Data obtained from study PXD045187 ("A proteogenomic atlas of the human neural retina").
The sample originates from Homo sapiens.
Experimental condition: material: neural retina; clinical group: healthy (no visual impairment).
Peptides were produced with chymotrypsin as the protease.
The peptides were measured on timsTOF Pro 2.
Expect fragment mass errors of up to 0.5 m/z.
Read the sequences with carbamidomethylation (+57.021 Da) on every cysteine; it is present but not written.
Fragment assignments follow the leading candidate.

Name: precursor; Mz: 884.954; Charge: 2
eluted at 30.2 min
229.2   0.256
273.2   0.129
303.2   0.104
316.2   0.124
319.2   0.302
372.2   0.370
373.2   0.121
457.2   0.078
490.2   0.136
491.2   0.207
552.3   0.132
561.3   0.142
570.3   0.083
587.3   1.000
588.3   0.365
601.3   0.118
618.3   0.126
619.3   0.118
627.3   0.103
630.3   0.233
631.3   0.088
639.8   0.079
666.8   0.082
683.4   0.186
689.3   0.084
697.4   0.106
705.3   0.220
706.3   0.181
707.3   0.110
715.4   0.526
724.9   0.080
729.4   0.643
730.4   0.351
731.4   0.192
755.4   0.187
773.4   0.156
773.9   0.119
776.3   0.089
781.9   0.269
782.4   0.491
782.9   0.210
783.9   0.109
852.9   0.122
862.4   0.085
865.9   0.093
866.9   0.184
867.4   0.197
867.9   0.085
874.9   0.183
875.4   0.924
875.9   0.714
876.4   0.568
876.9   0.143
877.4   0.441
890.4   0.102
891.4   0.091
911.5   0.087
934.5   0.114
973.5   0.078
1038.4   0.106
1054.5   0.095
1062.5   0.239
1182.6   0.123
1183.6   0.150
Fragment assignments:
* 229.2 = y2
* 316.2 = y3
* 490.2 = y5
* 587.3 = y6
* 715.4 = y7
* 273.2 = b3
* 372.2 = b4
* 627.3 = b7
* 755.4 = b9
* 1054.5 = b12
* 1182.6 = b13
* 697.4 = y7-H2O
* 875.9 = precursor-H2O++
* 373.2 = b4 M+1
* 588.3 = y6 M+1
Proposed peptide: NSAVPSAGASVIQPSSSPL
Reliability: 0.99
Modifications: none; Calculated monoisotopic mass: 1767.9003 Da; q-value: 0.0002; Source protein: Reticulon-4 (RTN4, Q9NQC3); Species: Homo sapiens; Neutral mass: 1767.893 Da